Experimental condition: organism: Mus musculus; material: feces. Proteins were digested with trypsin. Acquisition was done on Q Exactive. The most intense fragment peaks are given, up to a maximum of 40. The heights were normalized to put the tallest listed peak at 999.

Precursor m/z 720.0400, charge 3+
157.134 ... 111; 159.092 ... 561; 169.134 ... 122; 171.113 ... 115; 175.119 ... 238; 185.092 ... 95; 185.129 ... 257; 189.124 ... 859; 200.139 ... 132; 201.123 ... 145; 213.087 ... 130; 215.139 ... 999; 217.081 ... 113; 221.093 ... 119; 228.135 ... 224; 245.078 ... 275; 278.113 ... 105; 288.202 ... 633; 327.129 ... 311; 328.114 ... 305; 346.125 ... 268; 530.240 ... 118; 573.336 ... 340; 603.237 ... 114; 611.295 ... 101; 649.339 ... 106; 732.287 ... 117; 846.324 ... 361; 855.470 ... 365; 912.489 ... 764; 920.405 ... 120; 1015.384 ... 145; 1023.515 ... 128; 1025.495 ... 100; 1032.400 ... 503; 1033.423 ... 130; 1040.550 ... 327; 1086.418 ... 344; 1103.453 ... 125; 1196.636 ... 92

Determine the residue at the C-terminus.
Arginine, written R.

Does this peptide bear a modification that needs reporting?
No.

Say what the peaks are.
175.12: y1 +R
288.20: y2 +L
573.34: y5 +GLD
855.47: y8 +PGQ
912.49: y9 +G
1040.55: y10 +Q
1196.64: y12 +GV
245.08: b2 +DE
346.13: b3 +T
1023.52: y10-NH3
328.11: b3-H2O
217.08: a2
278.11: int(GYG)

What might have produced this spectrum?
DETIAVIGYGVQGPGQGLDLR (confidence 99%)

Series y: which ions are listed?
y1, y2, y5, y8, y9, y10 and y12.

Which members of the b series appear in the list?
b2 and b3.

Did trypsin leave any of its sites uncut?
Zero missed sites.

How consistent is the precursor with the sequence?
The theoretical value, m/z 720.0428, yields a relative error of -3.9 ppm.